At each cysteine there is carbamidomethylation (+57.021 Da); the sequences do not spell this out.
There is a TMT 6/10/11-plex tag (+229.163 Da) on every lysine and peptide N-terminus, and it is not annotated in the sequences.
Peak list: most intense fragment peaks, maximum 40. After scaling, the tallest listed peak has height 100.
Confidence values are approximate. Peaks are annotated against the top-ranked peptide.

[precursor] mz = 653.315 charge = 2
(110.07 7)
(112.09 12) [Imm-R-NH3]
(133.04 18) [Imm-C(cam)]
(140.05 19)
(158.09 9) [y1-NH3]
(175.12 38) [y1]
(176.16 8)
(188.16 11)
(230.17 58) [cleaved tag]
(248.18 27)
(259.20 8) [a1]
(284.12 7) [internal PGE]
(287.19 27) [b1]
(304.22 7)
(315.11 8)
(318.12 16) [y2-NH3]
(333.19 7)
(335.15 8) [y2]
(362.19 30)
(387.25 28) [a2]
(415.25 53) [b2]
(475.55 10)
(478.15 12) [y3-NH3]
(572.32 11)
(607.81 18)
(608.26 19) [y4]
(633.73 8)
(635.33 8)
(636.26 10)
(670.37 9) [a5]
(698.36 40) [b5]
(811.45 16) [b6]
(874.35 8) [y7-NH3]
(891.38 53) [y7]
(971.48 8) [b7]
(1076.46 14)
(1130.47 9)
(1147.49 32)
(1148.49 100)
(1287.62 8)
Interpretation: GQPGEICCR - high, 99%
PTMs: only the fixed ones | Chemical formula: C49[13C]4H89N16[15N]O17S2 | Monoisotopic mass: 1304.6168 Da | Share of listed intensity explained: 56% | Bond coverage: 6 of 8 | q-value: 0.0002

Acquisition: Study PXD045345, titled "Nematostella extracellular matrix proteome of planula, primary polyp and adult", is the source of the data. Taxonomy: Nematostella vectensis. Recorded for this sample: material: decellularized mesoglea (extracellular matrix). Proteins were cut into peptides with trypsin. Instrument | Q Exactive.